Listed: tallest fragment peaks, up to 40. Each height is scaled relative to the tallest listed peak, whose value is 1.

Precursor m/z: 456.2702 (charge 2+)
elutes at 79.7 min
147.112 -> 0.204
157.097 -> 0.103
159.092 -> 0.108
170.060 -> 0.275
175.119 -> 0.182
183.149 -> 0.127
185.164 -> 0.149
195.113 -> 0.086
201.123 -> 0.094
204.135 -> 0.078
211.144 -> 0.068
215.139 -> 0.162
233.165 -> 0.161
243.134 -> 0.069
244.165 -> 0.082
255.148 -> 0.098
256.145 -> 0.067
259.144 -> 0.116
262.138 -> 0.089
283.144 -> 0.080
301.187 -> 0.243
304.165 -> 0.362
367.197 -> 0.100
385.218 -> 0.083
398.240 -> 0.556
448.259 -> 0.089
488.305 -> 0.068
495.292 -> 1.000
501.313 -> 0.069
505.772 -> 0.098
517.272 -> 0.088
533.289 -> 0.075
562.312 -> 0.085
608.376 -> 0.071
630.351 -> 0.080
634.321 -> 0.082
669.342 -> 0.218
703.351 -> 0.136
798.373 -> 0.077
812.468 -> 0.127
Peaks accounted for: 147.112 (y(1)), 204.135 (y(2)), 301.187 (y(3)), 398.240 (y(4)), 495.292 (y(5)), 608.376 (y(6)), 812.468 (y(8)), 157.097 (b(2)), 304.165 (b(3)), 183.149 (internal LP-28), 195.113 (internal PP), 211.144 (internal LP)
Top candidate: VGFLPPPGK
How sure: 99%
Molecular formula: C45H70N10O10
Precursor mass error: -2.0 ppm
Explained intensity: 50%
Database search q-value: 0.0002

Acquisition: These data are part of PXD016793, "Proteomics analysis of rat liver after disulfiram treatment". Species of origin: Rattus norvegicus. Sample details: strain: Sprague-Dawley; material: liver; treatment: none (standard diet alone); dose: 0 mg/kg body weight; medium: standard diet; time: 12 weeks. Digestion of the proteins employed trypsin. Acquired on Q Exactive with HCD.